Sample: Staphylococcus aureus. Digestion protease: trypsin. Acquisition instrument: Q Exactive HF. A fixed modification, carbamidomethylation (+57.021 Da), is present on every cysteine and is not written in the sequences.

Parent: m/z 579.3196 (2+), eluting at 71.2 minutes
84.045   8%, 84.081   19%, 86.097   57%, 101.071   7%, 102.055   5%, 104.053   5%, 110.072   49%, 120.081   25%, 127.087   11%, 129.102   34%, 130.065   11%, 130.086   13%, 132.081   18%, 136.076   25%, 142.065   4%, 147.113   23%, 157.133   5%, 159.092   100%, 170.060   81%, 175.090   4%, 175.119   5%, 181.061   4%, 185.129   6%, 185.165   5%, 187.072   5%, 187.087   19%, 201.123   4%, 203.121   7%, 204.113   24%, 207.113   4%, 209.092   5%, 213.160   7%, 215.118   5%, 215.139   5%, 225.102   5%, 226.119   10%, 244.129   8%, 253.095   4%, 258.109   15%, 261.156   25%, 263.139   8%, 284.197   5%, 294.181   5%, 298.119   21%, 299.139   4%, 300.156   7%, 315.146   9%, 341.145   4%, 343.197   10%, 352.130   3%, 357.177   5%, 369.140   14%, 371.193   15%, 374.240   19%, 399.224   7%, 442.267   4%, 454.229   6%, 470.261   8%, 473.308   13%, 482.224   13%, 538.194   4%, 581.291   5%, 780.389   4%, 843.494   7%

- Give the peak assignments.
  147.11 → y1 +K
261.16 → y2 +N
374.24 → y3 +L
473.31 → y4 +V
843.49 → y8
315.15 → b2 +WQ
129.10 → y1-18
130.09 → y1-17
244.13 → y2-17
298.12 → b2-17
258.11 → int(ADA)
284.20 → int(AIV)
300.16 → int(DAI)
371.19 → int(ADAI)
399.22 → int(DAIV)
84.05 → imm(Q-17)
84.08 → imm(K-17)
86.10 → imm(L/I)
101.07 → imm(Q)
159.09 → imm(W)

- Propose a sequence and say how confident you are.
  #1 WQADAIVLNK (99%)

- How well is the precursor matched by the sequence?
  Calc. m/z 579.3193, error +0.5 ppm.

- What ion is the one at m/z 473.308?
  What appears at m/z 473.308 is y4, namely the last 4 residues (VLNK), charge 1+.

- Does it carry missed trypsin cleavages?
  None.